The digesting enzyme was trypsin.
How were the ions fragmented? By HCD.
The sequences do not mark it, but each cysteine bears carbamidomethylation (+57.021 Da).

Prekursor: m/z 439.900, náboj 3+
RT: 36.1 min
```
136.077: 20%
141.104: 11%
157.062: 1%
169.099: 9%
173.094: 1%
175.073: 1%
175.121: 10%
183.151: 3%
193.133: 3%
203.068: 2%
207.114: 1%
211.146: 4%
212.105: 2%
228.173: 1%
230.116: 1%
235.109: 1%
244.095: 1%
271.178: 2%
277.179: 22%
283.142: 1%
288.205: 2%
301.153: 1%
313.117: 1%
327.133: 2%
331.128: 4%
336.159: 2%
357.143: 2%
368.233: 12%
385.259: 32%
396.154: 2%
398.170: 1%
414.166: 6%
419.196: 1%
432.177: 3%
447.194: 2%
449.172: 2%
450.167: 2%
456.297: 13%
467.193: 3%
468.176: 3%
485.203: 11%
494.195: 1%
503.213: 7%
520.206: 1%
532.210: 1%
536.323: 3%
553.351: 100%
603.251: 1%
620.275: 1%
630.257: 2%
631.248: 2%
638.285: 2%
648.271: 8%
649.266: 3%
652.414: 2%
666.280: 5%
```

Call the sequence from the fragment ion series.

Precursor at m/z 439.900 and 3+, hence neutral mass 1316.678 Da.

The y series is read from the C-terminus and starts from water plus a proton (19.018):
y1 175.121: +156.103 = R
y2 288.205: +113.084 = L/I
y3 385.259: +97.054 = P
y4 456.297: +71.038 = A
y5 553.351: +97.054 = P
y6 652.414: +99.063 = V
The gap from the last y ion to the whole peptide (MH+) is 665.27, which corresponds to a gap, not read here

b series (read from the N-terminus; start 1.007, a proton):
b2 203.068: +202.061 = a gap consistent with A + M, or D + S
b3 331.128: +128.060 = Q
b4 432.177: +101.049 = T
b5 503.213: +71.036 = A
b6 666.280: +163.067 = Y

Together the steps give <gap 202.061>QTAYVPAPLR, with each open stretch written as its mass. Leu and Ile weigh the same, so both are written L.

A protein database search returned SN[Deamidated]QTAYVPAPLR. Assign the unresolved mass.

SN[Deamidated] accounts for the 202.061 gap (calc. 202.059).
Its calculated mass is 1316.672 Da, and the precursor gives 1316.678.

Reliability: 95%
Next best: SNQ[Deamidated]TAYVPAPLR (prob. 5%)
Assignments (top candidate): y1 at 175.121, y2 at 288.205, y3 at 385.259, y3++ at 193.133, y4 at 456.297, y5 at 553.351, y5++ at 277.179, y6 at 652.414, b2 at 203.068, b3 at 331.128, b4 at 432.177, b5 at 503.213, b6 at 666.280, y2-NH3 at 271.178, y3-NH3 at 368.233, y5-NH3 at 536.323, b3-H2O at 313.117, b4-H2O at 414.166, b5-H2O at 485.203, b6-H2O at 648.271, a2 at 175.073, a6 at 638.285, internal PA-CO at 141.104, internal PA at 169.099, internal TA at 173.094, internal PL-CO at 183.151, internal AY-CO at 207.114, internal PL at 211.146, internal QT-H2O at 212.105, internal QT at 230.116, internal AY at 235.109, internal N[Deamidated]Q at 244.095, internal QTA-H2O at 283.142, internal QTA at 301.153, internal TAY at 336.159, immonium Y at 136.077